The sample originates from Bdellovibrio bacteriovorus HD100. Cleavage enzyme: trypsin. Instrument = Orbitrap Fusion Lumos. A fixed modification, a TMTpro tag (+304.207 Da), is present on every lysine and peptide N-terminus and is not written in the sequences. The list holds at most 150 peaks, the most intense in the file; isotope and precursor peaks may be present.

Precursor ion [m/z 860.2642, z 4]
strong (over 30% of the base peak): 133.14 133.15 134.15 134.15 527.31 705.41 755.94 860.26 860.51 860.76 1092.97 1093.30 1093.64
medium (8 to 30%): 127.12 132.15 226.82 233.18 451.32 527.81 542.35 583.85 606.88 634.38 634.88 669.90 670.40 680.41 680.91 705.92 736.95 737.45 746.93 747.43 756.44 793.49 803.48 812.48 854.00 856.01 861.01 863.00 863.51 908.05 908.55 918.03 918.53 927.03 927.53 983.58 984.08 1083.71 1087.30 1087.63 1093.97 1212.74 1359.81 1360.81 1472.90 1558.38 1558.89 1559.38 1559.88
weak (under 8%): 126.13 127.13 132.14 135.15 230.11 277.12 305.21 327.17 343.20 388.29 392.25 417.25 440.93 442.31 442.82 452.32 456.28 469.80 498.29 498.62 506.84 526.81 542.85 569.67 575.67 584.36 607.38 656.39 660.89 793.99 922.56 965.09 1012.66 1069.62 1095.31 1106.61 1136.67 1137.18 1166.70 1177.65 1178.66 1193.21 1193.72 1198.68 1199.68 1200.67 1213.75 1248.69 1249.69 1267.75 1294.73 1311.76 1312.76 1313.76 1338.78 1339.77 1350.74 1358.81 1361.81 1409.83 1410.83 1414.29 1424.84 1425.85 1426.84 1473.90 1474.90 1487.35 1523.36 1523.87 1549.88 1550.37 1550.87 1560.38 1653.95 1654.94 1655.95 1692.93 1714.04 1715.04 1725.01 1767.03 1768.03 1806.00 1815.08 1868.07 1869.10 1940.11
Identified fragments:
126.13  reporter
127.12  reporter
127.13  reporter
132.14  reporter
132.15  reporter
133.14  reporter
133.15  reporter
134.15  reporter
134.15  reporter
135.15  reporter
230.11  int. TQ
277.12  int. FE
305.21  whole tag
343.20  int. LTQ
392.25  b1
442.31  y2^2+
442.82  y2^2+ isotope
451.32  y1
452.32  y1 isotope
456.28  int. LTQI
469.80  b3^2+
506.84  y3^2+
527.31  b4^2+
527.81  b4^2+ isotope
542.35  y4^2+
542.85  y4^2+ isotope
583.85  b5^2+
584.36  b5^2+ isotope
606.88  y5^2+
607.38  y5^2+ isotope
634.38  b6^2+
634.88  b6^2+ isotope
660.89  b7-H2O^2+
669.90  b7^2+
670.40  b7^2+ isotope
680.41  y6^2+
680.91  y6^2+ isotope
705.41  b8^2+
705.92  b8^2+ isotope
736.95  y7^2+
737.45  y7^2+ isotope
746.93  b9-H2O^2+
747.43  b9-H2O^2+ isotope
755.94  b9^2+
756.44  b9^2+ isotope
793.49  y8^2+
793.99  y8^2+ isotope
803.48  b10-H2O^2+
812.48  b10^2+
854.00  b11-H2O^2+
856.01  precursor-NH3^4+
860.26  precursor^4+
860.51  precursor^4+ isotope
860.76  precursor^4+ 2nd isotope
861.01  precursor^4+ 3rd isotope
863.00  b11^2+
863.51  b11^2+ isotope
908.05  y10^2+
908.55  y10^2+ isotope
918.03  b12-H2O^2+
918.53  b12-H2O^2+ isotope
927.03  b12^2+
927.53  b12^2+ isotope
983.58  b13^2+
984.08  b13^2+ isotope
1012.66  y3
1083.71  y4
1136.67  y15^2+
1137.18  y15^2+ isotope
1166.70  b5
1193.21  y16^2+
1193.72  y16^2+ isotope
1212.74  y5
1213.75  y5 isotope
1267.75  b6
1338.78  b7
1359.81  y6
1360.81  y6 isotope
1361.81  y6 2nd isotope
1409.83  b8
1410.83  b8 isotope
1472.90  y7
1473.90  y7 isotope
1474.90  y7 2nd isotope
1714.04  y9
1715.04  y9 isotope
1725.01  b11
1815.08  y10
Ranking:
- SKNDITAATLTQIIFEAEKK [99%]
Calculated monoisotopic mass: 3437.0287 Da | Explained intensity: 74% | Bonds covered: 18 of 19 | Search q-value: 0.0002 | Protein's organism: Bdellovibrio bacteriovorus | Observed mass: 3437.028 Da | Order not shown by the fragments: K2-N3